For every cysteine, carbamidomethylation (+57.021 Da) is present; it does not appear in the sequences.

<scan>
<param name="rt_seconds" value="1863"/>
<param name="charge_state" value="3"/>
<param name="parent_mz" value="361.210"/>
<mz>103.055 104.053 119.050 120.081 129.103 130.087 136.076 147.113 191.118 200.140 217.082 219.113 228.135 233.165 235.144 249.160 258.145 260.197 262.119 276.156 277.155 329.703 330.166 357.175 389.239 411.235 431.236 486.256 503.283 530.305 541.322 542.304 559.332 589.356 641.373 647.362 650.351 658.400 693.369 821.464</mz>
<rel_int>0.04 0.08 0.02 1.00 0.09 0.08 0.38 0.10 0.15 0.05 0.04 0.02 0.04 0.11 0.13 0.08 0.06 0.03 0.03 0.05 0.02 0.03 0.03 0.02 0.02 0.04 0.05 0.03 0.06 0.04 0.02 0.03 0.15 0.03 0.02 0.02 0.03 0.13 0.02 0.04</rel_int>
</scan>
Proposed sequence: FLYVARNAK
Posterior probability: 99%
Modifications: none | Formula: C51H80N14O12 | Explained intensity: 69% | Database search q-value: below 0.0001 | Measured neutral mass: 1080.608 Da | Residues the ladder does not order: F1-L2, A5-A8
Annotated peaks:
120.081  imm(F)
129.103  y1-H2O
130.087  y1-NH3
136.076  imm(Y)
147.113  y1
200.140  y2-H2O
233.165  a2
249.160  internal LY-CO
277.155  internal LY
329.703  y6(2+)
411.235  y7(2+)
542.304  y5-NH3
559.332  y5
641.373  y6-NH3
658.400  y6
821.464  y7

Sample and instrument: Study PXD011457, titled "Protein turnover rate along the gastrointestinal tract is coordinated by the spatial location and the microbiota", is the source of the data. The material is from Mus musculus. The study measures protein turnover and expression of intestinal epithelial cell proteins in mice by in vivo stable isotope labelling over time. Five intestinal segments are compared, and germ-free mice are compared with conventionally raised mice. Sample details: fraction: SAX fraction pH 11. Digestion of the proteins employed trypsin. Fragmentation: HCD.